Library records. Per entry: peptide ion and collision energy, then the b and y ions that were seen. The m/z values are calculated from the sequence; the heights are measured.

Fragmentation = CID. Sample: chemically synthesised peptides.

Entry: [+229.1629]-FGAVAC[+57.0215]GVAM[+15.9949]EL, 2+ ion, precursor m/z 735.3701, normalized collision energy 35
261.145 4 y2
377.239 4 b1
408.180 15 y3
434.260 2 b2
479.217 41 y4
505.297 10 b3
578.285 4 y5
604.366 61 b4
635.307 21 y6
675.403 54 b5
795.338 40 y7
835.433 31 b6
866.375 47 y8
892.455 5 b7
965.443 7 y9
991.523 100 b8
1036.480 1 y10
1062.560 41 b9
1093.502 5 y11
1209.596 19 b10

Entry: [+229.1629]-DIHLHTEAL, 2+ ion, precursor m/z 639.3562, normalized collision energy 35
203.139 1 y2
345.197 5 b1
423.245 17 b5 2+
433.229 2 y4
458.281 3 b2
473.769 12 b6 2+
538.290 59 b7 2+
570.288 12 y5
573.809 100 b8 2+
595.340 16 b3
683.372 4 y6
708.424 24 b4
820.431 1 y7
845.483 12 b5
933.515 3 y8

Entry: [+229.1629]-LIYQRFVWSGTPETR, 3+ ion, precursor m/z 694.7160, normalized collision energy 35
276.167 44 y2
343.254 20 b1
452.284 13 b5 2+
456.338 13 b2
467.225 2 y8 2+
502.262 5 y4
525.819 4 b6 2+
575.353 7 b7 2+
603.310 2 y5
619.402 15 b3
660.331 13 y6
668.392 15 b8 2+
711.908 5 b9 2+
732.373 2 y12 2+
740.419 7 b10 2+
747.363 15 y7
790.943 22 b11 2+
813.905 7 y13 2+
839.469 5 b12 2+
870.447 20 y14 2+
903.561 100 b5
933.442 15 y8
954.514 15 b14 2+
1032.511 4 y9
1149.698 4 b7
1179.579 5 y10

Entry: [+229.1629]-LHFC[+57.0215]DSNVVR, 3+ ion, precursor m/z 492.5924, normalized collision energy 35
175.119 8 y1
240.660 9 b2 2+
274.187 8 y2
314.194 13 b3 2+
343.254 14 b1
345.182 1 y6 2+
373.256 6 y3
394.210 24 b4 2+
425.198 10 y7 2+
451.723 46 b5 2+
480.313 100 b2
498.732 11 y8 2+
552.261 22 b7 2+
567.261 2 y9 2+
574.331 32 y5
601.795 23 b8 2+
627.382 17 b3
651.329 4 b9 2+
689.358 66 y6
849.388 32 y7
996.457 4 y8